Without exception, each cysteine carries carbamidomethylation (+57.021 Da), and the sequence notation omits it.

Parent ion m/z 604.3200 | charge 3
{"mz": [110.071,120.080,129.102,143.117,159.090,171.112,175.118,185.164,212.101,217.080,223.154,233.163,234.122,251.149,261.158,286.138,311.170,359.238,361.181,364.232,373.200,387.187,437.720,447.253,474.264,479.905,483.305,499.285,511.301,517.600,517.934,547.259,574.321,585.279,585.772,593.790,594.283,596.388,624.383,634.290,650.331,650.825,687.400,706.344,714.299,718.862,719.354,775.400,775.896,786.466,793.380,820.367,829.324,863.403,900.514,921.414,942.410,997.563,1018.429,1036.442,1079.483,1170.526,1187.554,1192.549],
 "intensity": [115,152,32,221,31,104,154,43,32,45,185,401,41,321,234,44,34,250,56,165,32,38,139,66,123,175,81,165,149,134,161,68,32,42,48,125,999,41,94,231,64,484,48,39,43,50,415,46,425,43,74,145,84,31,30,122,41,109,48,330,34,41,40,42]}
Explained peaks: 594.283 = y10²⁺, 650.825 = y11²⁺, 775.896 = y13²⁺, 719.354 = y12²⁺, 233.163 = a2, 251.149 = int. LH, 359.238 = y3, 261.158 = b2, 223.154 = int. LH-CO, 479.905 = y12³⁺, 364.232 = int. ILH, 517.934 = y13³⁺ iso1, 175.118 = y1, 120.080 = Imm-F, 511.301 = b4, 437.720 = y7²⁺, 517.600 = y13³⁺, 474.264 = y4, 110.071 = Imm-H, 624.383 = b5, 483.305 = a4, 585.772 = y10-NH3²⁺, 217.080 = int. SE, 714.299 = int. PSEERD, 585.279 = y10-H2O²⁺, 1170.526 = y10-NH3, 596.388 = a5, 1187.554 = y10, 373.200 = y6²⁺
Proposed peptide: FILHIPSEERDN(+0.98)AIR
Match confidence: 99%
Modified residues: deamidation on N12
Monoisotopic mass: 1809.9373 Da
Mass error: +0.5 ppm
Matched intensity: 67%
Protein match: m7GpppN-mRNA hydrolase (DCP2, Q8IU60)
Residues whose order the peaks leave open: F1-I2, P6-E8, R10-D11, A13-I14

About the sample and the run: Sample origin: Homo sapiens. The peptides come from proteins digested with trypsin. These are HCD spectra.